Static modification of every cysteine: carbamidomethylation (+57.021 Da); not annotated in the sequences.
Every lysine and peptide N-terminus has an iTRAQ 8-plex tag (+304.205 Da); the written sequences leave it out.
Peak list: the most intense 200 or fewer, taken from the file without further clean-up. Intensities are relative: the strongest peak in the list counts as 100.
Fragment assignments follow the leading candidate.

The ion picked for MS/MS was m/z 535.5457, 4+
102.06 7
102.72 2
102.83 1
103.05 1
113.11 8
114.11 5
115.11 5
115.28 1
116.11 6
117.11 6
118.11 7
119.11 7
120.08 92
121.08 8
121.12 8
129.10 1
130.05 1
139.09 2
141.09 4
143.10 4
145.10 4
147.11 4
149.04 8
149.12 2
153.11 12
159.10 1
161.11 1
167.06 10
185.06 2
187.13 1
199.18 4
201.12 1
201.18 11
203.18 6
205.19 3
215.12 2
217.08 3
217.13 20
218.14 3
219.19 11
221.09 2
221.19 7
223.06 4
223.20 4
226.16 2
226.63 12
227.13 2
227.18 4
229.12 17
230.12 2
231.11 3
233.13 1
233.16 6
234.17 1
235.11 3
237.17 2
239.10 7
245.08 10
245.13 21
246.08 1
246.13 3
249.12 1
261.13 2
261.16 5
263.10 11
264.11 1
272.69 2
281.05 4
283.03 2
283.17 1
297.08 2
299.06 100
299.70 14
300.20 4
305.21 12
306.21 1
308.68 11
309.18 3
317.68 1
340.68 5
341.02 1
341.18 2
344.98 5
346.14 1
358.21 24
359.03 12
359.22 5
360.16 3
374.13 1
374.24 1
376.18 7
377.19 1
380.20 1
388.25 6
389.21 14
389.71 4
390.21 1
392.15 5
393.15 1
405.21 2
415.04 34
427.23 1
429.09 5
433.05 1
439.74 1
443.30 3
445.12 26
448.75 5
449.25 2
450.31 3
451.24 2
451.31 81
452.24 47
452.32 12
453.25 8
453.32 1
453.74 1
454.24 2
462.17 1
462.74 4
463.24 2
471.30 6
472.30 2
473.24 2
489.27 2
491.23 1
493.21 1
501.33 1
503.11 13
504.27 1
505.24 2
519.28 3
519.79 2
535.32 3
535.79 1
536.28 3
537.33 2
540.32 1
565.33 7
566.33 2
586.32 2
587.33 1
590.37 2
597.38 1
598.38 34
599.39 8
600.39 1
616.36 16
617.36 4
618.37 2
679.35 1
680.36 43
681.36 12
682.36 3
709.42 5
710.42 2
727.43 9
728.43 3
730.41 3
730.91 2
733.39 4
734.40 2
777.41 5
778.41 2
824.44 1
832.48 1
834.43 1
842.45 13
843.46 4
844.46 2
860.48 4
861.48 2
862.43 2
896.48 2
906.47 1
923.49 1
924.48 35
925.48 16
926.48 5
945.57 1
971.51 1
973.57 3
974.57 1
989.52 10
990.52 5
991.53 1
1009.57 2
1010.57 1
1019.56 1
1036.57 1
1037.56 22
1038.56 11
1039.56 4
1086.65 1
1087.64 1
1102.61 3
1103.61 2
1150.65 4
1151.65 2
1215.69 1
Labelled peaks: 451.31 (y1 +K) | 226.16 (y1(2+)) | 598.38 (y2 +F) | 299.70 (y2(2+)) | 727.43 (y3 +E) | 842.45 (y4 +D) | 989.52 (y5 +F) | 1102.61 (y6 +L) | 1215.69 (y7 +L) | 730.41 (y9(2+) +PF) | 452.24 (b1 +M[Oxidation]) | 565.33 (b2 +L) | 680.36 (b3 +D) | 777.41 (b4 +P) | 924.48 (b5 +F) | 1037.56 (b6 +L) | 1150.65 (b7 +L) | 709.42 (y3-H2O) | 824.44 (y4-H2O) | 971.51 (y5-H2O) | 501.33 (b2-CH4SO) | 616.36 (b3-CH4SO) | 860.48 (b5-CH4SO) | 906.47 (b5-H2O) | 973.57 (b6-CH4SO) | 1019.56 (b6-H2O) | 1086.65 (b7-CH4SO) | 537.33 (a2) | 896.48 (a5) | 1009.57 (a6) | 358.21 (internal PFL) | 360.16 (internal DPF) | 374.13 (internal FDE-H2O) | 374.24 (internal FLL) | 376.18 (internal LFD) | 392.15 (internal FDE) | 471.30 (internal PFLL) | 473.24 (internal LDPF) | 489.27 (internal LLFD) | 618.37 (internal PFLLF) | 733.39 (internal PFLLFD) | 102.06 (imm(E)) | 305.21 (whole tag) | 113.11 (reporter ion) | 114.11 (reporter ion) | 115.11 (reporter ion) | 116.11 (reporter ion) | 117.11 (reporter ion) | 118.11 (reporter ion) | 119.11 (reporter ion) | 121.12 (reporter ion) | 300.20 (y2(2+) M+1) | 306.21 (whole tag M+1) | 359.22 (internal PFL M+1) | 377.19 (internal LFD M+1) | 393.15 (internal FDE M+1) | 452.32 (y1 M+1) | 453.25 (b1 M+1) | 453.32 (y1 M+2) | 472.30 (internal PFLL M+1) | 566.33 (b2 M+1) | 599.39 (y2 M+1) | 600.39 (y2 M+2) | 617.36 (b3-CH4SO M+1) | 681.36 (b3 M+1) | 682.36 (b3 M+2) | 710.42 (y3-H2O M+1) | 728.43 (y3 M+1) | 730.91 (y9(2+) M+1) | 734.40 (internal PFLLFD M+1) | 778.41 (b4 M+1) | 843.46 (y4 M+1) | 844.46 (y4 M+2) | 861.48 (b5-CH4SO M+1) | 925.48 (b5 M+1) | 926.48 (b5 M+2) | 974.57 (b6-CH4SO M+1) | 990.52 (y5 M+1) | 991.53 (y5 M+2) | 1010.57 (a6 M+1) | 1038.56 (b6 M+1) | 1039.56 (b6 M+2) | 1087.64 (b7-CH4SO M+1) | 1103.61 (y6 M+1) | 1151.65 (b7 M+1)
Peptide candidates:
1. M[Oxidation]LDPFLLFDEFK, probability 99%
Modified residues: oxidation on M1
Molecular formula: C88[13C]14H155N19[15N]2O26S
Neutral mass: 2138.154 Da
Order not fixed by the main ion series: none

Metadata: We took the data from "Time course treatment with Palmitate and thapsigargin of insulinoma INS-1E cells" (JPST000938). Source species: Rattus rattus. Conditions of this sample: material: INS-1E insulinoma cells; strain: INS-1E. Cleaved with trypsin. Run on LTQ Orbitrap Velos, fragmented with HCD.